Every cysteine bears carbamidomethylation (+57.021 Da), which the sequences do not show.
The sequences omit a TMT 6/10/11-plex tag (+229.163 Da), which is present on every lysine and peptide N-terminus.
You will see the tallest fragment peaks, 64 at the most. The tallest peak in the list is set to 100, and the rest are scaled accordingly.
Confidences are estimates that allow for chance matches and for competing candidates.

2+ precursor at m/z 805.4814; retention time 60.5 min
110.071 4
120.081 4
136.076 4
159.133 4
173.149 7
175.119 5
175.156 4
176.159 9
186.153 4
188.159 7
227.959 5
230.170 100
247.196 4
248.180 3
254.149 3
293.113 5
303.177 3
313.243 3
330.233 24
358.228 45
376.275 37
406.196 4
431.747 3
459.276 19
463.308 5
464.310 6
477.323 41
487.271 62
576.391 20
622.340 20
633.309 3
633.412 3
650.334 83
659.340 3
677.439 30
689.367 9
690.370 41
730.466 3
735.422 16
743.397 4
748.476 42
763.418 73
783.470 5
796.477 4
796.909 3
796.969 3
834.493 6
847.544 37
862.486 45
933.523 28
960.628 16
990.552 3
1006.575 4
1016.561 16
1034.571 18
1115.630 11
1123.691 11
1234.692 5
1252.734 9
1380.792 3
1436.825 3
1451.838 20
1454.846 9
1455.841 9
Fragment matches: 376.28 [y1]; 477.32 [y2]; 576.39 [y3]; 677.44 [y4]; 748.48 [y5]; 847.54 [y6]; 960.63 [y7]; 1123.69 [y8]; 1252.73 [y9]; 358.23 [b1]; 487.27 [b2]; 650.33 [b3]; 763.42 [b4]; 862.49 [b5]; 933.52 [b6]; 1034.57 [b7]; 1234.69 [b9]; 730.47 [y5-H2O]; 633.31 [b3-NH3]; 1016.56 [b7-H2O]; 1115.63 [b8-H2O]; 330.23 [a1]; 459.28 [a2]; 622.34 [a3]; 735.42 [a4]; 834.49 [a5]; 1006.58 [a7]; 796.48 [precursor-H2O²⁺]; 796.97 [precursor-NH3²⁺]; 293.11 [int. EY]; 406.20 [int. EYI]; 136.08 [Imm-Y]; 230.17 [cleaved tag]
Hits:
#1 QEYIVATVTK	0.99
PTMs: only the fixed ones | Molecular formula: C68[13C]8H126N14[15N]2O21 | Calculated mass: 1608.9493 Da | Error: -0.6 ppm | Bond coverage: 9 of 9 | Protein match: 39 kDa FK506-binding nuclear protein (Fkbp39, P54397) | Location: 45-54 | Neutral mass: 1608.948 Da | Order not fixed by the main ion series: none

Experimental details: The sample derives from Drosophila melanogaster. Recorded for this sample: material: embryos; time: 18-24 h after egg laying; extract: anti-HA immunoprecipitation; mixed conditions: BRWD3-HA IP and Oregon-R control IP, 3 replicates each. Proteolysis was carried out with trypsin. Fragmentation by HCD; spectra measured on Orbitrap Fusion.